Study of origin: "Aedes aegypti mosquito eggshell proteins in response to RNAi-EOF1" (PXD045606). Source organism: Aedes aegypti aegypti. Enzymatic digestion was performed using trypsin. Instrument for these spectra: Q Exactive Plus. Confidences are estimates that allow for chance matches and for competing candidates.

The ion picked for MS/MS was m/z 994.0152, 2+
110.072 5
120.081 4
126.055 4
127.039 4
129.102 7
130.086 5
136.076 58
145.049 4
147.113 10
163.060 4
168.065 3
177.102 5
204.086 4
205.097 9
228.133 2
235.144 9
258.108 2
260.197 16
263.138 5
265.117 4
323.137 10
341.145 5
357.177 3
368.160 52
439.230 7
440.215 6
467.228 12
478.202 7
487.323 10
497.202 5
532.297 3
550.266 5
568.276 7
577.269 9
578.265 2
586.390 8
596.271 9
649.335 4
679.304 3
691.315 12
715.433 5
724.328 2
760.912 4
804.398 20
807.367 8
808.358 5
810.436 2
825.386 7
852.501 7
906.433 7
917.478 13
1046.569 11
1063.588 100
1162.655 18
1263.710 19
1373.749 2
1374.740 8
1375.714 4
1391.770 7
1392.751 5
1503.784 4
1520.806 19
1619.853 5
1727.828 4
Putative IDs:
* GFYVEQTVPNHEVNILK: firm
Modifications: none
Chemical formula: C91H139N23O27
Calculated mass: 1986.0211 Da
Error: -2.6 ppm
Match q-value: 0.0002
Observed mass: 1986.016 Da
Order not shown by the fragments: G1-F2, P9-H11, N14-I15
Peak labels: 110.072 = immonium H | 120.081 = immonium F | 129.102 = y1-H2O | 130.086 = y1-NH3 | 136.076 = immonium Y | 147.113 = y1 | 177.102 = a2 | 205.097 = b2 | 228.133 = internal NI | 235.144 = internal YV-CO | 258.108 = internal EQ | 260.197 = y2 | 263.138 = internal YV | 357.177 = internal VEQ | 368.160 = b3 | 439.230 = a4 | 467.228 = b4 | 478.202 = internal PNHE | 487.323 = y4 | 532.297 = y9++ | 568.276 = a5 | 577.269 = internal PNHEV | 578.265 = b5-H2O | 586.390 = y5 | 596.271 = b5 | 691.315 = internal PNHEVN | 715.433 = y6 | 724.328 = b6 | 760.912 = y13++ | 807.367 = b7-H2O | 808.358 = b7-NH3 | 810.436 = y14++ | 906.433 = b8-H2O | 1046.569 = y9-NH3 | 1063.588 = y9 | 1162.655 = y10 | 1263.710 = y11 | 1373.749 = y12-H2O | 1374.740 = y12-NH3 | 1391.770 = y12 | 1503.784 = y13-NH3 | 1520.806 = y13 | 1727.828 = b15